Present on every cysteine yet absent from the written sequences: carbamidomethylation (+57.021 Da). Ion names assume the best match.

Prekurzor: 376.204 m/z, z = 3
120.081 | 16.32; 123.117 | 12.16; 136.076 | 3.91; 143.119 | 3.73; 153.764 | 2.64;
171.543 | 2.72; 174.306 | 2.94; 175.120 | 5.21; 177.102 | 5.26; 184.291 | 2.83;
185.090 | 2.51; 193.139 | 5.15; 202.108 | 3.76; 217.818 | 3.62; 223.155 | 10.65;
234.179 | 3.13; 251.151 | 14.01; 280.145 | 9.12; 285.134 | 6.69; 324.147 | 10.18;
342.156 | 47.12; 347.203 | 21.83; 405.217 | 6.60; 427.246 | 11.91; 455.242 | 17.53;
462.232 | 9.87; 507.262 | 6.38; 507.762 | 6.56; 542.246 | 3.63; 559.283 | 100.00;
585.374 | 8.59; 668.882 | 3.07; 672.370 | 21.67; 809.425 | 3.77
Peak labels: 120.081 = imm(F) | 143.119 = a2 | 175.120 = y1 | 223.155 = int(HI-CO) | 251.151 = int(HI) | 280.145 = y5^2 | 285.134 = int(FH) | 342.156 = int(GFH) | 347.203 = y3 | 405.217 = y7^2 | 427.246 = a4 | 455.242 = b4 | 462.232 = y4 | 507.262 = y9^2 | 507.762 = y9^2 M+1 | 559.283 = y5 | 672.370 = y6 | 809.425 = y7
Peptide candidates:
- IGFHIPDATR, very high
Modified residues: none; Elemental formula: C51H79N15O14; Cleavages seen: 7 of 9; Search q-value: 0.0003; Protein: Cytosol aminopeptidase domain-containing protein (RvY_04715-1, A0A1D1USL8); Protein's organism: Ramazzottius varieornatus

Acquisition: Organisms in this study: Ramazzottius varieornatus and Hypsibius exemplaris. Experimental condition: material: storage cells; treatment: starved 48 h. Protease used: trypsin. Acquired on Orbitrap Exploris 480 with HCD.